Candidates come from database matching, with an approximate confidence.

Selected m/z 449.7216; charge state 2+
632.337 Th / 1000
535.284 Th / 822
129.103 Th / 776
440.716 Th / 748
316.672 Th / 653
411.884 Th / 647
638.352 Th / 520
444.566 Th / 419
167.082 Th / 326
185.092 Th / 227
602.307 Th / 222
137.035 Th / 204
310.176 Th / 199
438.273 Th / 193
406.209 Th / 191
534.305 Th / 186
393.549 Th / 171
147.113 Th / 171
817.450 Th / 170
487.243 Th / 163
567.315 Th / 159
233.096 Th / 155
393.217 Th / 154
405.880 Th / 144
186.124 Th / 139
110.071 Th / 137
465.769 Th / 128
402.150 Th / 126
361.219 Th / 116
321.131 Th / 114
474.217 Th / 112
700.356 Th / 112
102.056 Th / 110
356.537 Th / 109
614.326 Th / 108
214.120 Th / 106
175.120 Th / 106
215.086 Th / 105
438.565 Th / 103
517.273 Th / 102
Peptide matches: {"EMAEKYK": 0.99}
Modifications: none | Formula: C39H63N9O13S | Explained intensity: 29% | Bond coverage: 5 of 6 | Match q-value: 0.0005 | Source protein: SUF system FeS cluster assembly SufBD core domain-containing protein (MMP1169, Q6LY24) | Residues: 12-18 | Taxon: Methanococcus maripaludis | Measured neutral mass: 897.429 Da | Residues the ladder does not order: E1-M2
Peak annotations:
- y1 +K, 147.113
- y2 +Y, 310.176
- y3 +K, 438.273
- y4 +E, 567.315
- y5 +A, 638.352
- y1-18, 129.103
- a1, 102.056
- a2, 233.096
- precursor-18^2, 440.716

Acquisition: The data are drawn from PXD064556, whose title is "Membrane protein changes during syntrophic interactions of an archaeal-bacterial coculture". The study's record names Nitratidesulfovibrio vulgaris str. Hildenborough and Methanococcus maripaludis S2. The sample: treatment: monoculture; material: whole cells; medium: CCMA medium, anaerobic, 37 °C; time: stationary phase. Protein cleavage by trypsin. Peptides were fragmented with HCD and the spectra were recorded on Orbitrap Exploris 480.